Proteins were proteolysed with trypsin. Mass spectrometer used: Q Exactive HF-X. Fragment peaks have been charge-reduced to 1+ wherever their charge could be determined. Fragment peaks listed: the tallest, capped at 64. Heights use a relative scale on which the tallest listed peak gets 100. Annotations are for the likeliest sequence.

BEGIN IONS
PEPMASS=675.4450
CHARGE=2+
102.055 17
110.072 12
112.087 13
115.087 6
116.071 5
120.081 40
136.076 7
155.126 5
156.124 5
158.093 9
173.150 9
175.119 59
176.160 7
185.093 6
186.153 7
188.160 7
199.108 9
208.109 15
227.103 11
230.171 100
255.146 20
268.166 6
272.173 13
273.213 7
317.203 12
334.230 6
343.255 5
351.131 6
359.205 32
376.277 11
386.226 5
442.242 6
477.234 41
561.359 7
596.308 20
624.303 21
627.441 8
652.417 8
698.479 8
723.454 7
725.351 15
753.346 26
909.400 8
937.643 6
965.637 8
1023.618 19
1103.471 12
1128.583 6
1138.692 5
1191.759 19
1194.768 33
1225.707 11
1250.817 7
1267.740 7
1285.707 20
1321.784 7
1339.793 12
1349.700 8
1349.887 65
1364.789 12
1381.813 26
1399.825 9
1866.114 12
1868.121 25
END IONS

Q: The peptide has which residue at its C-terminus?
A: That is arginine (R).

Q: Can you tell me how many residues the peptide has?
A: 11 residues in total.

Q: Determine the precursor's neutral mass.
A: With 1.00728 as the proton mass, (m/z − 1.00728) × 2 = 1348.875 Da.

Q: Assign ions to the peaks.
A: 175.119: y1 +R | 272.173: y2 +P | 652.417: y6 | 723.454: y7 +A | 1250.817: y10 +GLK(+229.16) | 627.441: b4 | 698.479: b5 +A | 965.637: b8 +PGI | 158.093: y1-17 | 255.146: y2-17 | 937.643: a8 | 1349.887: p | 112.087: imm. R-17 | 230.171: cleaved tag

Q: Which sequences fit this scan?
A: VGLK(+229.16)APGIIPR
Assignment confidence: firm, 99%
Runners-up: none

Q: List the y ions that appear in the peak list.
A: y1, y2, y6, y7 and y10.

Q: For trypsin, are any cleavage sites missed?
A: The missed-cleavage count is 1, with no cut after K4.